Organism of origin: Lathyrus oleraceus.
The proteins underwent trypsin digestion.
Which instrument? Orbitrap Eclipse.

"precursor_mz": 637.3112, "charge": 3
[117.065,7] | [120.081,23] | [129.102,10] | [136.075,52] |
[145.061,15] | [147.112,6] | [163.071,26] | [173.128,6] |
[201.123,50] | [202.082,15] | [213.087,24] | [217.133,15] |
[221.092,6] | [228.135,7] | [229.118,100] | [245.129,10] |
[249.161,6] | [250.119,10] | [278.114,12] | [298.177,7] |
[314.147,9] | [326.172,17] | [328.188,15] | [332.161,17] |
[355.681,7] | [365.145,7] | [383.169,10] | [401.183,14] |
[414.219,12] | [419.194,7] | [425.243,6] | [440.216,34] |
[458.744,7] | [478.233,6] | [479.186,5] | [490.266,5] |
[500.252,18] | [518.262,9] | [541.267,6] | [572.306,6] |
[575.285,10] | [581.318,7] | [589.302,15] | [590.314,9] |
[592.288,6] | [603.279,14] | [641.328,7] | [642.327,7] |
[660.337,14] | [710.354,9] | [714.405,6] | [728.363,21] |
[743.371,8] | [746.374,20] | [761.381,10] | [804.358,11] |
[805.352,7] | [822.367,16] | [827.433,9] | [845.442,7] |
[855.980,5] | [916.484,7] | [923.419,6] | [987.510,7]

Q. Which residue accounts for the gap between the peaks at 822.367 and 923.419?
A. The separation is 101.052, consistent with threonine (T) at residue mass 101.048.

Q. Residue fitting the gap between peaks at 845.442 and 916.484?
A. The separation is 71.042, consistent with alanine (A) at residue mass 71.037.

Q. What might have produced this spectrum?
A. VEVPFSSVAATPDINYGSG [0.99]

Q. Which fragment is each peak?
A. 120.081 imm F, 136.075 imm Y, 145.061 y2-H2O, 163.071 y2, 201.123 a2, 202.082 y3-H2O, 213.087 internal PD, 217.133 internal PF-CO, 221.092 internal YG, 228.135 internal IN, 229.118 b2, 245.129 internal PF, 250.119 internal NY-CO, 278.114 internal NY, 326.172 internal EVP, 328.188 b3, 332.161 internal PFS, 365.145 y4-H2O, 419.194 internal PFSS, 425.243 b4, 440.216 internal PDIN, 479.186 y5-H2O, 518.262 internal PFSSV, 572.306 b5, 589.302 internal PFSSVA, 603.279 internal PDINY, 641.328 b6-H2O, 728.363 b7-H2O, 746.374 b7, 804.358 y8-H2O, 805.352 y8-NH3, 822.367 y8, 827.433 b8-H2O, 845.442 b8, 916.484 b9, 923.419 y9, 987.510 b10

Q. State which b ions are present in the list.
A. b2, b3, b4, b5, b7, b8, b9 and b10.

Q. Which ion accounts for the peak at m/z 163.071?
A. Ion y2 is the peak at m/z 163.071: the last 2 residues (SG), charge 1+.

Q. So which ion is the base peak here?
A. The ion observed at m/z 229.118 is b2. It represents the first 2 residues (VE), charge 1+.